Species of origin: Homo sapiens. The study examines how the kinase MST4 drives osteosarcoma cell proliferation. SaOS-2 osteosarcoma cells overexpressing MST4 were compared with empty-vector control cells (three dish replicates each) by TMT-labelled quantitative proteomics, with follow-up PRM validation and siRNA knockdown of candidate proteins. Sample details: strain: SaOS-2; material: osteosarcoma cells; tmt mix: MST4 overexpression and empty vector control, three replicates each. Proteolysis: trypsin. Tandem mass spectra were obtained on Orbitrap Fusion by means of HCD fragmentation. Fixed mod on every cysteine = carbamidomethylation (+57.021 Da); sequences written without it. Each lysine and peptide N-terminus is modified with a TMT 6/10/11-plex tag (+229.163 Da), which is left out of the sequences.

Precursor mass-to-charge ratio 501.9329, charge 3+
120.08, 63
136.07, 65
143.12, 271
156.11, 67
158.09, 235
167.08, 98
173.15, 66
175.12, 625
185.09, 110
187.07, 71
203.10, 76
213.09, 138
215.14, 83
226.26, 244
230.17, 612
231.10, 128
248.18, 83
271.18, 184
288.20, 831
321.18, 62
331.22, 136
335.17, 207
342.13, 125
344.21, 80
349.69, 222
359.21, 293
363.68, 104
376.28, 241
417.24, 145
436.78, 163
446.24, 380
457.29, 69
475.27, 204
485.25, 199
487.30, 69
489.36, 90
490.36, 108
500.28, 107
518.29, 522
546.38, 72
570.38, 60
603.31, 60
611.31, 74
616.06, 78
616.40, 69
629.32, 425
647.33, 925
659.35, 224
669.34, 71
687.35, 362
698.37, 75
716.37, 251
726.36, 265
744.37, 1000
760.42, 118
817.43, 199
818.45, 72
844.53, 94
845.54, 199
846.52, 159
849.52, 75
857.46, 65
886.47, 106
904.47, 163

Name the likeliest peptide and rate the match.
ESGPSGIETELR
P(correct): 99%
Next best: none in contention

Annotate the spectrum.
{"175.12": "y1", "288.20": "y2", "417.24": "y3", "518.29": "y4", "647.33": "y5", "760.42": "y6", "817.43": "y7", "904.47": "y8", "359.21": "b1", "446.24": "b2", "687.35": "b5", "744.37": "b6", "857.46": "b7", "158.09": "y1-NH3", "271.18": "y2-NH3", "500.28": "y4-H2O", "629.32": "y5-H2O", "886.47": "y8-H2O", "485.25": "b3-H2O", "669.34": "b5-H2O", "726.36": "b6-H2O", "331.22": "a1", "475.27": "a3", "659.35": "a5", "716.37": "a6", "167.08": "internal PS-H2O", "185.09": "internal PS", "203.10": "internal ET-CO", "213.09": "internal ET-H2O", "231.10": "internal ET", "230.17": "cleaved tag"}

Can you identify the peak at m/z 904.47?
The annotation at m/z 904.47 is y8, which stands for the last 8 residues (SGIETELR), charge 1+.

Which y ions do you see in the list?
y1, y2, y3, y4, y5, y6, y7 and y8.

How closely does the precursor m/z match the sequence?
The deviation from the calculated m/z of 501.9333 is -0.7 ppm.